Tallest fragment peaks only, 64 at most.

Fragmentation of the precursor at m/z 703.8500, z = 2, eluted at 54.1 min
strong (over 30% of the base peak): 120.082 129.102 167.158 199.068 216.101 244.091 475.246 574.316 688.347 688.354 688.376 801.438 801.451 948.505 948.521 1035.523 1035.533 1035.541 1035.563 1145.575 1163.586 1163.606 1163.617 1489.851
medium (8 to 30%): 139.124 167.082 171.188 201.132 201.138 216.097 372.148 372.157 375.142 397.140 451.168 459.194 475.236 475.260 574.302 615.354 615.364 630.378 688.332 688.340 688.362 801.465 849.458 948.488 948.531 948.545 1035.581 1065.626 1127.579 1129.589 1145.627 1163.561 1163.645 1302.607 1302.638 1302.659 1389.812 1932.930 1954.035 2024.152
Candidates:
  NEQSFLNVRNW | secure
Formula: C62H91N19O19
Theoretical neutral mass: 1405.6739 Da
Mass error: +8.2 ppm
Share of listed intensity explained: 28%
Backbone bonds with an ion: 7 of 10
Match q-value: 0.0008
Protein: Ras-related protein Rab-27A (RAB27A, P51159)
Residues: 103-113
Taxon: Homo sapiens
Fragment annotation:
mz,ion
801.438,y6
1035.541,y8
688.354,y5
948.505,y7
1145.575,y9-H2O
475.246,y3
574.316,y4
1163.586,y9
244.091,b2
120.082,F immonium
216.097,a2
372.148,b3

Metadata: Sample source (organism): Homo sapiens. Sample conditions: strain: LCL 721.220; material: B-lymphoblast cell line; genotype: HLA-B*44:02 with tapasin; extract: MHC class I immunoaffinity purified peptides, acid eluted; fraction: 7. The spectra come from peptides that were not subjected to protease digestion. Spectra were acquired on TripleTOF 5600.